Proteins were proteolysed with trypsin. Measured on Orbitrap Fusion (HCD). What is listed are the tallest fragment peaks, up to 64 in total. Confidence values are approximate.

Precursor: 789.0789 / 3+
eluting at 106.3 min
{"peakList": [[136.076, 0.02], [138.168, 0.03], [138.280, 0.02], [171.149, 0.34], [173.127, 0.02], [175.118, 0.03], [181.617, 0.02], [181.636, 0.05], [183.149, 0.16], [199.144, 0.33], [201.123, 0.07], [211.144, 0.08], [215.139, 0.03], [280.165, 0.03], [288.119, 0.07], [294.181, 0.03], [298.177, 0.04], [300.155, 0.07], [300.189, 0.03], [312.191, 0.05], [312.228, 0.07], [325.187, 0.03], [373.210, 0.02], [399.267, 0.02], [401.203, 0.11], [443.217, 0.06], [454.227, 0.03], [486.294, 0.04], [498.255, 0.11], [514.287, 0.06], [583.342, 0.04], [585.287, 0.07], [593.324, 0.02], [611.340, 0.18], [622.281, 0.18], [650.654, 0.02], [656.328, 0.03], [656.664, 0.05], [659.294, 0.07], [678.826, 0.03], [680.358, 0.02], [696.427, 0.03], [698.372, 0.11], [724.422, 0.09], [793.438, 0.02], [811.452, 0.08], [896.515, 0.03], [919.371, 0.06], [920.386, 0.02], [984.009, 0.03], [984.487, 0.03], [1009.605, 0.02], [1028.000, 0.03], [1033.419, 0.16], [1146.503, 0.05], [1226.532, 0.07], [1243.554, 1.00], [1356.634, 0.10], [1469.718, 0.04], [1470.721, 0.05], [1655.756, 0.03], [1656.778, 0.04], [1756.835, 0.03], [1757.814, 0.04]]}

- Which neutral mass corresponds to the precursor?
  The calculation (m/z − 1.00728) × 3 returns 2364.215 Da.

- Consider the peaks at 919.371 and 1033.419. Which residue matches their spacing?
  With a residue mass of 114.043, asparagine (N) matches the gap of 114.048.

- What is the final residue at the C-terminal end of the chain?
  Arginine, symbol R.

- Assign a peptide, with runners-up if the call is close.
  - VVISPITGELIPINEMSEHMR [99%]

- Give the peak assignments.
  171.149 = a2; 173.127 = internal-IS-CO; 175.118 = y1; 183.149 = internal-PI-CO; 199.144 = b2; 201.123 = internal-IS; 211.144 = internal-PI; 215.139 = internal-IT; 280.165 = internal-ISP-H2O; 288.119 = internal-TGE; 294.181 = internal-PIT-H2O; 298.177 = internal-ISP; 300.155 = internal-GEL; 300.189 = internal-VIS; 312.191 = internal-PIT; 312.228 = b3; 325.187 = internal-PIN; 399.267 = b4; 401.203 = internal-ITGE; 443.217 = y3; 454.227 = internal-PINE; 498.255 = internal-PITGE; 611.340 = internal-PITGEL; 622.281 = y10^2+; 659.294 = y5; 678.826 = y11^2+; 896.515 = b9; 919.371 = y7; 1009.605 = b10; 1033.419 = y8; 1146.503 = y9; 1226.532 = y10-NH3; 1243.554 = y10; 1356.634 = y11; 1469.718 = y12; 1470.721 = y12 iso1; 1756.835 = y15

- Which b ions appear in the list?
  b2, b3, b4, b9 and b10.

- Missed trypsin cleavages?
  No missed sites.